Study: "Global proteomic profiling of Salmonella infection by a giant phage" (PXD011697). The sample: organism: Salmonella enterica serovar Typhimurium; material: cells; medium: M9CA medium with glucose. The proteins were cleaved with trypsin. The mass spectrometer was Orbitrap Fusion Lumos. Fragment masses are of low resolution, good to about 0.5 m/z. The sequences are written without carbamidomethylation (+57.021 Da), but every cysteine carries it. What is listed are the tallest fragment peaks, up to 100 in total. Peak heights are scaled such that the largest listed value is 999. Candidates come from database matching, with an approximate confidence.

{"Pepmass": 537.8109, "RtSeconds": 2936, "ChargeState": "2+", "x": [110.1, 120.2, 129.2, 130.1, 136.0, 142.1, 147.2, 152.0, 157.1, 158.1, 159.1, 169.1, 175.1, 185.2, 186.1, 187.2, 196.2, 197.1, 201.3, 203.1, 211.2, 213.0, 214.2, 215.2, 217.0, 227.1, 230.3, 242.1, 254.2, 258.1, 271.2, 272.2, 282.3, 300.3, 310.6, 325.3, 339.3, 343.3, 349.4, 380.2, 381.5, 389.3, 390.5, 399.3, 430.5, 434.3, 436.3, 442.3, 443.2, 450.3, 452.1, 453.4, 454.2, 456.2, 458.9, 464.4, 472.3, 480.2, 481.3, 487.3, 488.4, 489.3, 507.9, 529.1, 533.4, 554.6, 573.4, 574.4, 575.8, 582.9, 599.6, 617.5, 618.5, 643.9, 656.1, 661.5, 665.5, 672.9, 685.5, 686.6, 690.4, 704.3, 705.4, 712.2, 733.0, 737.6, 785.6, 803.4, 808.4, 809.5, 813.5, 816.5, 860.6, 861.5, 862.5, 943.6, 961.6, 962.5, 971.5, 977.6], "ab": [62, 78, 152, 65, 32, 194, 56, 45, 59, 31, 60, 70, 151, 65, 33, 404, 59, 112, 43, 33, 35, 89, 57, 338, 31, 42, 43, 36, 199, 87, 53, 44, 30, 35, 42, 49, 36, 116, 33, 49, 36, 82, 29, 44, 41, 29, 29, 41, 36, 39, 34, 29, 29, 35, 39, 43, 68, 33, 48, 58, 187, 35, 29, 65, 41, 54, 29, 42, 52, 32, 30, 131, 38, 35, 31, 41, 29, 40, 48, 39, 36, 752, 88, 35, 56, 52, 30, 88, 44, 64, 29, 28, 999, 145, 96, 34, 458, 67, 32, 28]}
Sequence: ITGVSEVTIR
How sure: 99%
Error: -0.8 ppm | Share of listed intensity explained: 54% | Backbone bonds with an ion: 8 of 9 | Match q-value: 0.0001 | Measured neutral mass: 1073.607 Da
Marked peaks: 175.1 is y1 | 187.2 is a2 | 197.1 is b2-H2O | 215.2 is b2 | 254.2 is b3-H2O | 343.3 is a4 | 389.3 is y3 | 390.5 is y3 13C | 488.4 is y4 | 489.3 is y4 13C | 617.5 is y5 | 618.5 is y5 13C | 704.3 is y6 | 705.4 is y6 13C | 803.4 is y7 | 860.6 is y8 | 861.5 is y8 13C | 943.6 is y9-H2O | 961.6 is y9 | 962.5 is y9 13C